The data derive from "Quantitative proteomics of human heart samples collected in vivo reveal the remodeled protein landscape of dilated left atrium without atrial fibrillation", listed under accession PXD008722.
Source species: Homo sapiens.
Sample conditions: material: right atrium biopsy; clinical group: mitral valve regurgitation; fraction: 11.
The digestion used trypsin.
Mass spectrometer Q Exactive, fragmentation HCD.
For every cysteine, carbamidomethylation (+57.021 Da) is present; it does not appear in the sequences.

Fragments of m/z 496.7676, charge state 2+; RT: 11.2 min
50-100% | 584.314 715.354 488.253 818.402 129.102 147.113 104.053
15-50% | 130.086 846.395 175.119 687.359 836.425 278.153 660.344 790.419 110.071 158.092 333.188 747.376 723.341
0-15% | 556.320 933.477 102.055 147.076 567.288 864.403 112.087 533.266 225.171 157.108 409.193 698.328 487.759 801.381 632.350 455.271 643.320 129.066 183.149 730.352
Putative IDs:
  RLW[Trp->Kynurenin]AESAR: very likely, 90%
Theoretical neutral mass: 991.5199 Da; Explained intensity: 30%; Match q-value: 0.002; Protein: Retinol dehydrogenase 13 (RDH13, Q8NBN7); Position in protein: 308-315; Taxon: Homo sapiens; Measured neutral mass: 991.521 Da; Residues the ladder does not order: A4-E5
Assignments: parent-NH3²⁺ = 488.253, y1 = 175.119, y7 = 836.425, b5 = 660.344, y1-NH3 = 158.092, y3 = 333.188, b6 = 747.376, y6 = 723.341, immonium E = 102.055, immonium R-NH3 = 112.087, y5 = 533.266, y1-H2O = 157.108, parent-H2O²⁺ = 487.759, b7-NH3 = 801.381, a5 = 632.350, b5-NH3 = 643.320, b6-NH3 = 730.352